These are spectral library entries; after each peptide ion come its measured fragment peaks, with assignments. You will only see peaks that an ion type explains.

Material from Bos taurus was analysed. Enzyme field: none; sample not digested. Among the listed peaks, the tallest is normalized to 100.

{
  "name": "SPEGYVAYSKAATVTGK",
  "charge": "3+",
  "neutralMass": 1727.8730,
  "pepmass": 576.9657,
  "Mz": [102.055, 129.102, 136.076, 147.113, 157.097, 159.076, 185.092, 199.108, 204.134, 216.134, 227.103, 296.123, 305.181, 314.134, 320.160, 350.134, 371.157, 505.300, 647.371, 775.466, 862.500, 1025.566, 1096.599, 1195.657, 1358.727, 1415.755, 1526.784, 1544.795, 1623.826, 1641.849],
  "y": [2, 51, 8, 2, 11, 2, 10, 1, 3, 2, 2, 2, 3, 4, 1, 2, 1, 2, 9, 1, 9, 9, 18, 11, 9, 48, 12, 56, 7, 100],
  "ann": ["imm(E)", "y1-H2O+", "imm(Y)", "y1+", "a2+", "internal TG", "b2+", "internal PE-CO", "y2+", "internal SK", "internal PE", "b3-H2O+", "y3+", "b3+", "internal GYV", "internal EGY", "b4+", "y5+", "y7+", "y8+", "y9+", "y10+", "y11+", "y12+", "y13+", "y14+", "y15-H2O+", "y15+", "y16-H2O+", "y16+"]
}
Chance of being right: 99%

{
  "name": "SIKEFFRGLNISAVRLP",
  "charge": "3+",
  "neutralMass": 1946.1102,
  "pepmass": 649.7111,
  "Mz": [120.080, 173.128, 201.122, 458.257, 555.357, 596.825, 642.391, 755.477, 865.486, 1305.729, 1342.788, 1489.858, 1600.898, 1618.900, 1729.971, 1746.994, 1860.068, 1947.108],
  "y": [6, 10, 1, 1, 2, 2, 8, 1, 1, 2, 5, 26, 3, 71, 8, 100, 2, 71],
  "ann": ["imm(F)", "a2+", "b2+", "b4+", "y5+", "b10++", "y6+", "y7+", "y15-NH3++", "b11+", "y12+", "y13+", "y14-H2O+", "y14+", "y15-NH3+", "y15+", "y16+", "parent+"]
}
Chance of being right: 99%

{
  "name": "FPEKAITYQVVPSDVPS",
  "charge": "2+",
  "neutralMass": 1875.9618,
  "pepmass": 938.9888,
  "Mz": [136.075, 203.102, 300.118, 399.186, 573.300, 601.281, 686.385, 950.492, 1078.560, 1177.617, 1258.670, 1276.687, 1575.803, 1674.869],
  "y": [2, 43, 15, 33, 2, 31, 6, 7, 7, 34, 5, 100, 7, 30],
  "ann": ["imm(Y)", "y2+", "internal PSD", "y4-H2O+", "b5+", "y6+", "b6+", "b8+", "b9+", "b10+", "b11-H2O+", "b11+", "b14+", "b15+"]
}
Chance of being right: 99%